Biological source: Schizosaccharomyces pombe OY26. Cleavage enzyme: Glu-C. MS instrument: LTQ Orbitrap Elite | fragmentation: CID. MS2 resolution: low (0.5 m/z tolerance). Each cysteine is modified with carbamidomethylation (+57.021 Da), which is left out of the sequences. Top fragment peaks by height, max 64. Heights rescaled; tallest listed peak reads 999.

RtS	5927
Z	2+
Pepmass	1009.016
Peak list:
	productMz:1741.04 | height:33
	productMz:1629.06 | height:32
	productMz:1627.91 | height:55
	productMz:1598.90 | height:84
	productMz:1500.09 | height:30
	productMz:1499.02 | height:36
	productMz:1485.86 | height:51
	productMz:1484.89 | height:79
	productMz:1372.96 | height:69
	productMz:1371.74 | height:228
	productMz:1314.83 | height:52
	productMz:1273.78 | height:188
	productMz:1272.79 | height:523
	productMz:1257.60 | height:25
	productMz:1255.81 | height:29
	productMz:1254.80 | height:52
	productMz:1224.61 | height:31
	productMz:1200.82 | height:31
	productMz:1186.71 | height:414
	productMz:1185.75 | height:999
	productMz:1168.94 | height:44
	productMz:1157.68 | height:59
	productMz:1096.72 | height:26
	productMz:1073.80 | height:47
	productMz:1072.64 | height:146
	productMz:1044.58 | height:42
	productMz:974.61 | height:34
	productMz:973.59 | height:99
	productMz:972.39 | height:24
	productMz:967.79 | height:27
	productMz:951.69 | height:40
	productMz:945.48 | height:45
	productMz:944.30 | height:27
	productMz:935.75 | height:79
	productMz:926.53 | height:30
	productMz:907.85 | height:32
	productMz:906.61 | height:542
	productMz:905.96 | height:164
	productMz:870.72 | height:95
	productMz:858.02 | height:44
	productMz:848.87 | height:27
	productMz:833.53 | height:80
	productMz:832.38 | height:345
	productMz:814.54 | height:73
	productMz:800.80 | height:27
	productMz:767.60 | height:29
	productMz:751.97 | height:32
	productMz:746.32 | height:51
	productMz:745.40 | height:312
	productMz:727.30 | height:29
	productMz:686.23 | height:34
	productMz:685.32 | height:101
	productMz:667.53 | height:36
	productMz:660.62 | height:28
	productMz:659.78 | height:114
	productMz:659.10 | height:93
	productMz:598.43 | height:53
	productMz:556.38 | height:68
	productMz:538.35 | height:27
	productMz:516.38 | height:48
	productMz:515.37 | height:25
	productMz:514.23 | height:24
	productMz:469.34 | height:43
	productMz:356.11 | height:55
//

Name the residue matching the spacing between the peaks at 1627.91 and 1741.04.
For a gap of 113.13, the match is leucine or isoleucine (L/I), with residue mass 113.08.

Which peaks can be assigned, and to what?
745.40 (y6) | 832.38 (y7) | 945.48 (y8) | 1044.58 (y9) | 1200.82 (y10) | 1314.83 (y12) | 1371.74 (y13) | 1484.89 (y14) | 1598.90 (y15) | 973.59 (b10) | 1072.64 (b11) | 1185.75 (b12) | 1272.79 (b13) | 1499.02 (b15) | 1627.91 (b16) | 1741.04 (b17) | 727.30 (y6-H2O) | 515.37 (b5-H2O) | 516.38 (b5-NH3) | 1254.80 (b13-H2O) | 685.32 (b7-H2O or b14 2+) | 746.32 (y6 isotope) | 833.53 (y7 isotope) | 974.61 (b10 isotope) | 1073.80 (b11 isotope) | 1186.71 (b12 isotope) | 1273.78 (b13 isotope) | 1485.86 (y14 isotope) | 1500.09 (b15 isotope) | 1629.06 (b16 isotope)

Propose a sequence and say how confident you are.
AYAINIGGGRVISPEELEE
Certainty: very strong